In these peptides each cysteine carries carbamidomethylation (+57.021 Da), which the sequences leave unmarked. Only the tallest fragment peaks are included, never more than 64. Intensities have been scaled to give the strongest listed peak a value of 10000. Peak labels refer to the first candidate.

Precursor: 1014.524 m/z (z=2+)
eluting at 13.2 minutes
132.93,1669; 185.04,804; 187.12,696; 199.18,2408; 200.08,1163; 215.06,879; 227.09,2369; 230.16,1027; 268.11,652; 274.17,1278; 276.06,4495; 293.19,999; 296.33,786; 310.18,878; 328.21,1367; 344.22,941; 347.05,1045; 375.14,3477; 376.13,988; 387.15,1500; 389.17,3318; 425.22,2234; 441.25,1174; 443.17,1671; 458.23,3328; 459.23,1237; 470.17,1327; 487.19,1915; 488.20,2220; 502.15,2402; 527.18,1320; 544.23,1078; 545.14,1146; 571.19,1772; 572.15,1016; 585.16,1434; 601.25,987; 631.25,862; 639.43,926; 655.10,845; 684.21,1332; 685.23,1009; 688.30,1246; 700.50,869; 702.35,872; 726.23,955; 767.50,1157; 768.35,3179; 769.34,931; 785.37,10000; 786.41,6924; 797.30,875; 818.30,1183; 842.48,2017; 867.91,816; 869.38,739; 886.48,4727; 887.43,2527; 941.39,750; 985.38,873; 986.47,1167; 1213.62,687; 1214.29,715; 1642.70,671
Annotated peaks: 785.37 y9; 886.48 y10; 768.35 y9-NH3; 887.43 y10 iso1; 199.18 a2; 502.15 b4; 227.09 b2; 487.19 y5; 387.15 b3; 684.21 b6-H2O; 470.17 y5-NH3; 527.18 y6-NH3; 688.30 y8; 544.23 y6; 601.25 b5; 769.34 y9-NH3 iso1; 215.06 y2-NH3; 797.30 b7-H2O; 985.38 y11; 702.35 b6; 631.25 y7; 869.38 y10-NH3; 1213.62 y13
Peptide matches:
  LLCDVTIEVVTPGSGPGTGR | 99%
Modifications: only the fixed ones; Elemental formula: C86H146N24O30S; Theoretical neutral mass: 2027.0357 Da; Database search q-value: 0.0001; Measured neutral mass: 2027.033 Da; Residues the ladder does not order: E8-V9, P16-R20

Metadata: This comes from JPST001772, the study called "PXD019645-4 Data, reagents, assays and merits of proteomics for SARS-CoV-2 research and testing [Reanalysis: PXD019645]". The sample was digested using trypsin. Which instrument? Orbitrap Fusion Lumos. Fragments were measured at unit resolution, so match them within 0.5 m/z.